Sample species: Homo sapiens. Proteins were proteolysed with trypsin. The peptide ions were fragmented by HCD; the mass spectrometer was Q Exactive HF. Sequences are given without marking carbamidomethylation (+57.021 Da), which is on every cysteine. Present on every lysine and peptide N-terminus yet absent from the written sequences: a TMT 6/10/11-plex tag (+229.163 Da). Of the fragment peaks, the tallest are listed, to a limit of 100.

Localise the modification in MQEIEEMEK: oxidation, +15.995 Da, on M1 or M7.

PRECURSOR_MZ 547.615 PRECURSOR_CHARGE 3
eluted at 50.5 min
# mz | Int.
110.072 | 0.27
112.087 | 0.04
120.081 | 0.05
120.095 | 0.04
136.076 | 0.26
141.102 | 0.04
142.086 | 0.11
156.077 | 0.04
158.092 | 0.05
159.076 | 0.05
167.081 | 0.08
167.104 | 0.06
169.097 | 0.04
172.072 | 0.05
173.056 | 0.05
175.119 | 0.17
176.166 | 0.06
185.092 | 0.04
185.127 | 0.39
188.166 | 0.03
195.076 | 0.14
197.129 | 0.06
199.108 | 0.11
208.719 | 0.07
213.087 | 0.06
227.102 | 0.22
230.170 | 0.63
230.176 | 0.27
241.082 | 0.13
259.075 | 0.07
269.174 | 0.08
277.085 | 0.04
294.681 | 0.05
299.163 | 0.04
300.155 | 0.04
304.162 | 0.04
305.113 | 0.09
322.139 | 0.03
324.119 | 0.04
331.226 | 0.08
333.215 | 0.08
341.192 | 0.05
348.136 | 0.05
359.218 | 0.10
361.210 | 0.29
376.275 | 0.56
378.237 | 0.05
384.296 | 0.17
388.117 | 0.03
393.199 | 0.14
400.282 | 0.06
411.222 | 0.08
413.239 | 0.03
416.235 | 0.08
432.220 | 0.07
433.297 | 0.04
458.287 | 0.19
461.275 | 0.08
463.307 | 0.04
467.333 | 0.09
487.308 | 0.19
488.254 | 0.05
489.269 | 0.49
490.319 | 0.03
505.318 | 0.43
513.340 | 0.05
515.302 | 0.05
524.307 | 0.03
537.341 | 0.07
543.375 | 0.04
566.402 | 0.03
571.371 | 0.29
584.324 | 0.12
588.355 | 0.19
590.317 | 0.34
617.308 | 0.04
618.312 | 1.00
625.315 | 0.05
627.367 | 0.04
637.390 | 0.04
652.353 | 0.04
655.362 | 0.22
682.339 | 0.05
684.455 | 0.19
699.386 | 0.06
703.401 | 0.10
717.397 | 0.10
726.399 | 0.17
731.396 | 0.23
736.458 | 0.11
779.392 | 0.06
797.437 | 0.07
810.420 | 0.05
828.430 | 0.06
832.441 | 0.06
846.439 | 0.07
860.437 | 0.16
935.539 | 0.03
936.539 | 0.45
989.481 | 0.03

Modification site M7, peptide MQEIEEM(ox)EK. What is seen for b1 at 361.210, b2 at 489.269 and b3 at 618.312 fits M7 and does not fit M1.

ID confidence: 99%
Peak labels: whole tag (230.170); a1 (333.215); b1 (361.210); y1 (376.275); a2 (461.275); y2-H2O (487.308); b2 (489.269); y2 (505.318); y3-CH4SO (588.355); a3 (590.317); b3 (618.312); y3 (652.353); a4 (703.401); y4-CH4SO (717.397); b4 (731.396); a5 (832.441); y5-CH4SO (846.439); b5 (860.437); b6 (989.481)